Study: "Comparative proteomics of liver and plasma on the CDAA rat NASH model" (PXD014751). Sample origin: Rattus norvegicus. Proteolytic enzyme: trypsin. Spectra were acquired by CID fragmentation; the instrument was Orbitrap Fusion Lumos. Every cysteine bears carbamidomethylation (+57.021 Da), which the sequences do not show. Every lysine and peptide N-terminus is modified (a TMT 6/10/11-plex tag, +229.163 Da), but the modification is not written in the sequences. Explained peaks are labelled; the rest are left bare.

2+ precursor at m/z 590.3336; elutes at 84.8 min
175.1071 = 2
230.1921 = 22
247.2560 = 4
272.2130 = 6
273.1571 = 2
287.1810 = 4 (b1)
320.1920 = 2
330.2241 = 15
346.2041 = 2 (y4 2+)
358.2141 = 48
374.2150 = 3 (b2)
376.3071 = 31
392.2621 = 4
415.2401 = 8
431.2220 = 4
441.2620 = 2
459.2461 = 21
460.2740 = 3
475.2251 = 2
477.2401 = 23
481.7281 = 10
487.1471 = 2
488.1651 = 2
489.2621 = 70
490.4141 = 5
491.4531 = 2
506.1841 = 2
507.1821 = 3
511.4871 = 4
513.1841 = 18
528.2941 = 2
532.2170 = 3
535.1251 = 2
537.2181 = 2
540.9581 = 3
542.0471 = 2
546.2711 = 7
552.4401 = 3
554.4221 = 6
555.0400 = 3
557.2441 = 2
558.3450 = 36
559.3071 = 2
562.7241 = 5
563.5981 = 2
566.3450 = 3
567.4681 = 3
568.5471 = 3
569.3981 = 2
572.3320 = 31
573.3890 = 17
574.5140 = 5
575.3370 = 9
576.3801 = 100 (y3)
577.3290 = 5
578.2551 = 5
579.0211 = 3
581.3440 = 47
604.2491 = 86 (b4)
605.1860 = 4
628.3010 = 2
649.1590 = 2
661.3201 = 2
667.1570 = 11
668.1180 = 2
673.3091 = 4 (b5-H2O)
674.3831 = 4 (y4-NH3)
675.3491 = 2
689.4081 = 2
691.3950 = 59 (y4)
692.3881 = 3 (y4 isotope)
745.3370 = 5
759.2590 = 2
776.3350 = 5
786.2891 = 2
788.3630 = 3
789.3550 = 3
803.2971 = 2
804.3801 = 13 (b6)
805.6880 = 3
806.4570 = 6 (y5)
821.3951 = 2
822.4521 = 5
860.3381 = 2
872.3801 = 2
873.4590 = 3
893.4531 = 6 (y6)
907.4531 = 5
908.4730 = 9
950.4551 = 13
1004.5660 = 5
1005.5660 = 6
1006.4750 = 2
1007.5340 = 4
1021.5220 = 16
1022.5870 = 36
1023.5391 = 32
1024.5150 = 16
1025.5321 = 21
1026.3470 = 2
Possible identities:
1. GSDDSIK [0.99]
Chemical formula: C44[13C]8H88N10[15N]2O18
Bonds covered: 5 of 6
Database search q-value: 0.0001
Measured neutral mass: 1178.653 Da
Residues whose order the peaks leave open: S5-I6